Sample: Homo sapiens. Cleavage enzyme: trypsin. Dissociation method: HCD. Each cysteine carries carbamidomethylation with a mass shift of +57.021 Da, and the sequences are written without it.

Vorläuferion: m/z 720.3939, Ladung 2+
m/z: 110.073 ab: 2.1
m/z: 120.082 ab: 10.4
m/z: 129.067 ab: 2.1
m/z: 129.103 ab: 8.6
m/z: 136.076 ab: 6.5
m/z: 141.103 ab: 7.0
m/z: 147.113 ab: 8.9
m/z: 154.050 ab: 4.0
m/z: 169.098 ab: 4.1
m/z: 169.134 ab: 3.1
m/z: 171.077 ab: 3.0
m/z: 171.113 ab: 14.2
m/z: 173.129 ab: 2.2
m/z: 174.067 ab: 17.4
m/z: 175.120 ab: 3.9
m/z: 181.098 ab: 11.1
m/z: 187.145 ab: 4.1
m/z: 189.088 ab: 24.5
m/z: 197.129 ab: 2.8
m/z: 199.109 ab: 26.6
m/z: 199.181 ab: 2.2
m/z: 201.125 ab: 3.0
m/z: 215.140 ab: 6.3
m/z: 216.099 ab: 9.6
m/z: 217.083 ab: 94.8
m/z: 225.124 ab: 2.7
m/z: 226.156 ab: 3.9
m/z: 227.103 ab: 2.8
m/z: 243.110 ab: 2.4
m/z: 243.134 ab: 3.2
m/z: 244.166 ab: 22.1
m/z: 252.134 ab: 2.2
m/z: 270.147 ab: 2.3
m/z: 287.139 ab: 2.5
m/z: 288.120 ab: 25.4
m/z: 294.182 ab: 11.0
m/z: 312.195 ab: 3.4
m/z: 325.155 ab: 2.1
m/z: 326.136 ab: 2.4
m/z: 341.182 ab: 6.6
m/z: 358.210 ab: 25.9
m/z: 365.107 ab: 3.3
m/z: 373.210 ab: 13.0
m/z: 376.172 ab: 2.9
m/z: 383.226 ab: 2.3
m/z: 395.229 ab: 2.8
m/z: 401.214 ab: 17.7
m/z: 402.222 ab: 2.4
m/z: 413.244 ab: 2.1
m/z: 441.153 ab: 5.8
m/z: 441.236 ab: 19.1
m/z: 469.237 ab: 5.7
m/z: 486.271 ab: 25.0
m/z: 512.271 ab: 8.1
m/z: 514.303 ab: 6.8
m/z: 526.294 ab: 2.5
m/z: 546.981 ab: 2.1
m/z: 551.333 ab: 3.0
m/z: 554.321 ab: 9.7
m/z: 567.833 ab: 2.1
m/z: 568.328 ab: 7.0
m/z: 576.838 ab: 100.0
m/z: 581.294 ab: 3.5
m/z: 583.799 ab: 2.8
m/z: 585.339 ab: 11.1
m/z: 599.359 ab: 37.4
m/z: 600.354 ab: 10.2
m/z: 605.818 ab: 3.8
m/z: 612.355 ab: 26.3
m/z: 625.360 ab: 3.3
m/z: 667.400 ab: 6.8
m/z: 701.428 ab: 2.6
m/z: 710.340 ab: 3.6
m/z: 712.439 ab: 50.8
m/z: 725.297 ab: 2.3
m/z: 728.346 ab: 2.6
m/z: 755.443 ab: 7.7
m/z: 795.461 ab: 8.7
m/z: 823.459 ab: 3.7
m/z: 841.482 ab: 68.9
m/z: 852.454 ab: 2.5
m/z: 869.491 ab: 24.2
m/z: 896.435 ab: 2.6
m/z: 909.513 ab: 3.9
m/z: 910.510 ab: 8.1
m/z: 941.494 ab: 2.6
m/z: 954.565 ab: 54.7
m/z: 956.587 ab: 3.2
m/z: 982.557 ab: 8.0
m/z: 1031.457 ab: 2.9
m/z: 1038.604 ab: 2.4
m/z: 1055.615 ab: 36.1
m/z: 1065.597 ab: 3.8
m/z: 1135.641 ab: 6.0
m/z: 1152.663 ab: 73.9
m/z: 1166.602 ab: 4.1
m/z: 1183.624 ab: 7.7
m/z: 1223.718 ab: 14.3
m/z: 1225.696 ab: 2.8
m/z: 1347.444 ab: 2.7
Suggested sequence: SQ(+0.98)APTLELLQNPK (very high, 99%)
Modifications: deamidation on Q2
Bonds covered: 11 of 12
Protein's organism: Homo sapiens
Neutral mass: 1438.773 Da
Fragment annotation: y(10)++ 576.838, b(2) 217.083, y(10) 1152.663, y(7) 841.482, y(8) 954.565, y(6) 712.439, y(5) 599.359, y(9) 1055.615, int PT 199.109, y(11)++ 612.355, y(3) 358.210, b(3) 288.120, y(4) 486.271, a(2) 189.088, y(2) 244.166, int PTLE 441.236, int PT-CO 171.113, int PT-H2O 181.098, int PTL-H2O 294.182, int PTLEL 554.321, y(1) 147.113, y(1)-H2O 129.103, y(10)-NH3++ 568.328, int AP-CO 141.103, y(3)-NH3 341.182, int TL 215.140, y(10)-NH3 1135.641, int TL-CO 187.145, int AP 169.098, y(2)-H2O 226.156, b(7)-H2O 710.340, b(6)-H2O 581.294, int PTL 312.195, int LE 243.134, int TL-H2O 197.129, int LE-H2O 225.124, b(7) 728.346, int QN 243.110, int APT 270.147, int APT-H2O 252.134, y(10)-H2O++ 567.833